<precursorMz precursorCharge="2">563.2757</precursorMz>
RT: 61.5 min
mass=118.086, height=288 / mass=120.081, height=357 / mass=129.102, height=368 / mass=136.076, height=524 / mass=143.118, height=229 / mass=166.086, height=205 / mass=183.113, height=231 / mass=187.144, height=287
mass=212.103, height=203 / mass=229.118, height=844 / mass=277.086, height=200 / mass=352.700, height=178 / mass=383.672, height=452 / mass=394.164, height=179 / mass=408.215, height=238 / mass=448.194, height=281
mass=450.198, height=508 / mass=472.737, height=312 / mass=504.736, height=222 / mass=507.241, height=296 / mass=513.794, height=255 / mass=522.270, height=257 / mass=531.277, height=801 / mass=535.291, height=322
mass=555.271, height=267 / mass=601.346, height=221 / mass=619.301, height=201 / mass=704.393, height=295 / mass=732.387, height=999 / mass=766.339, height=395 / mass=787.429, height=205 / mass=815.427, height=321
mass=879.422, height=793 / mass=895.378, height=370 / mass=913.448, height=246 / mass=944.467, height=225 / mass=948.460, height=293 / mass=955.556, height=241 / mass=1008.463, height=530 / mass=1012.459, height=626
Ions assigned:
y1 +V	118.086
y3 +M[+15.9949]E	394.164
y8	1012.459
b5	601.346
b6 +M	732.387
b7 +M[+15.9949]	879.422
b8 +E	1008.463
b8++	504.736
y2-H2O	229.118
y8-CH4SO	948.460
b7-CH4SO	815.427
b8-CH4SO	944.467
a6	704.393
prec-CH4SO++	531.277
PRSFM internal	619.301
PRSFMM[+15.9949] internal	766.339
imm F	120.081
Candidate sequences: {"IPRSFMM[+15.9949]EV": "confident"}
Mods: oxidation on M7; Molecular formula: C49H80N12O14S2; Theoretical neutral mass: 1124.5358 Da; Mass error: +0.9 ppm; Share of listed intensity explained: 53%; Protein match: E3 ubiquitin-protein ligase RBBP6 (RBBP6, Q7Z6E9); Residues: 194-202; Taxon: Homo sapiens

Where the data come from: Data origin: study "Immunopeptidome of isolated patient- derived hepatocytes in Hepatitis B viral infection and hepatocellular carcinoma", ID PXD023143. Sample species: Homo sapiens. Conditions of this sample: extract: HLA-I bound peptides (immunoprecipitation). No protease was added before measurement. Instrument: Orbitrap Fusion Lumos; fragmentation: HCD.